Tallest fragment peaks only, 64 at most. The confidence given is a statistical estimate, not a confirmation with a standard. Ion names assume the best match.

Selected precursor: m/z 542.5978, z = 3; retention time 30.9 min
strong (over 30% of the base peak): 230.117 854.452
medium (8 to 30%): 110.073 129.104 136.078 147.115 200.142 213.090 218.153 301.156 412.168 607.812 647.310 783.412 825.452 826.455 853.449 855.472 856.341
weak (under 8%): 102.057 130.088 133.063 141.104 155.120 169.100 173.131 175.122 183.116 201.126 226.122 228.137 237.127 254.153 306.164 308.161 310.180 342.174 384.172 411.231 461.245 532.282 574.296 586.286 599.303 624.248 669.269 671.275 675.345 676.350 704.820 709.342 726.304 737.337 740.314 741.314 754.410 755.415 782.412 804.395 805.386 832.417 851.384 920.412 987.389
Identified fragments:
147.12,y1 +K
218.15,y2 +A
461.25,y5 +GAD
532.28,y6 +A
647.31,y7 +D
607.81,y12^2
676.35,y13^2 +H
412.17,b3 +(-17.03)-QYH
624.25,b5 +PD
737.34,b6 +I
851.38,b7 +N
704.82,b13^2
129.10,y1-H2O
130.09,y1-NH3
200.14,y2-H2O
201.13,y2-NH3
599.30,y12-NH3^2
384.17,a3
709.34,a6
110.07,immonium H
136.08,immonium Y
Top candidate: (-17.03)-QYHPDINKDAGADAK
Match confidence: secure
Modified residues: cyclisation to pyroglutamate on the N-terminus; Formula: C70H104N20O25; Mass error: +14.4 ppm; Matched intensity: 33%; Cleavages seen: 10 of 14; From protein: Chaperone protein DnaJ (dnaJ, A0A1D2LEQ7); Position in protein: 31-45; Organism: Brochothrix thermosphacta; Stretches of unproven order: Q1-Y2, P4-D5, G11-D13

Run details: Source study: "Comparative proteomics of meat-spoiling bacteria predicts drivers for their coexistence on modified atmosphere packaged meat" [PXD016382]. Cells lysed in 8 M urea by bead beating, reduced (DTT), alkylated (chloroacetamide), trypsin digested, desalted; nanoLC C18 50 min gradient on Q Exactive HF-X, DDA, HCD, positive mode, label-free quantification. The sample: material: bacterial cells; medium: meat simulation medium; time: exponential growth phase. Cleaved with trypsin. Data were collected with HCD fragmentation on Q Exactive HF-X.